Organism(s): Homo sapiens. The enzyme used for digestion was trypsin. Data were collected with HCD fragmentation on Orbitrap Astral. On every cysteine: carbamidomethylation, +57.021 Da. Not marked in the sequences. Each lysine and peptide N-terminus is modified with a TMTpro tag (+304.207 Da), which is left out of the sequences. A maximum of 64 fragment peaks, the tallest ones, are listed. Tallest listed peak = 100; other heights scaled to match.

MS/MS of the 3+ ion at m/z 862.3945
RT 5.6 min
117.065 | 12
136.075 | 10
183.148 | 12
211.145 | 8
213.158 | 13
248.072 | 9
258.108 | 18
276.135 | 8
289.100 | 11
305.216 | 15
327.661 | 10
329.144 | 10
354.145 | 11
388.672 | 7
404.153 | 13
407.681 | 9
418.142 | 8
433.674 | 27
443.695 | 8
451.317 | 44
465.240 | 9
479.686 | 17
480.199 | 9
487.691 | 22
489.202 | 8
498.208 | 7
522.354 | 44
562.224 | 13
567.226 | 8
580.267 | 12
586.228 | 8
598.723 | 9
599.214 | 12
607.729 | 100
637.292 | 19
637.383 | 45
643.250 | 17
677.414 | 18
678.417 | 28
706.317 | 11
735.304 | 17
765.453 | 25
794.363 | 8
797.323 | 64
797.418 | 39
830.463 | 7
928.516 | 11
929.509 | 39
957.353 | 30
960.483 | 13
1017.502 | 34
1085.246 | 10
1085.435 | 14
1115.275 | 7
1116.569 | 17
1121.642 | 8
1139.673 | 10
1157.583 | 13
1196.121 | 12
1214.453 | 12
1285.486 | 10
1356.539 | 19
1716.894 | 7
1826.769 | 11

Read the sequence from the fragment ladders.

Precursor m/z 862.3945 at 3+ works out to 2584.162 Da neutral mass.

y ions, from the C-terminus, starting at water plus a proton (19.018):
y1 451.317: +432.299 = K(+304.21)
y2 522.354: +71.037 = A
y3 637.383: +115.029 = D
y4 797.418: +160.035 = C(+57.02)
y5 960.483: +163.065 = Y
y6 1017.502: +57.019 = G
y7 1116.569: +99.067 = V
Spacing between the final y ion and MH+: 1468.60 = a stretch that the mass alone does not identify

The b-ion series, read from the N-terminus, with a start of 1.007 (one proton):
b1 465.240: +464.233 = C(+57.02) with the terminal +304.21
b2 580.267: +115.027 = D
b3 637.292: +57.025 = G
b4 797.323: +160.031 = C(+57.02)
b5 957.353: +160.030 = C(+57.02)
b7 1214.453: +257.100 = a mass that would fit A + W, or C(+57.02) + P, or E + Q
b8 1285.486: +71.033 = A
b9 1356.539: +71.053 = A

The complement of y 1116.569 lies 113.07 from b 1356.539: L/I

The steps fix CDGCC<gap 257.100>AALVGYCDAK, where a mass stands for residues that they leave open. Any L could be I.

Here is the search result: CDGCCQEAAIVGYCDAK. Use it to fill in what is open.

257.100 Da is QE, whose residues add up to 257.101.
Its calculated mass is 2584.168 Da, and the precursor gives 2584.162.

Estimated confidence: 0.99
Interpreted peaks:
451.317  y1
522.354  y2
637.383  y3
797.418  y4
960.483  y5
1017.502  y6
1116.569  y7
465.240  b1
580.267  b2
637.292  b3
797.323  b4
957.353  b5
1085.435  b6
1214.453  b7
1285.486  b8
1356.539  b9
329.144  internal QEA
418.142  internal CQE
136.075  immonium Y
305.216  intact tag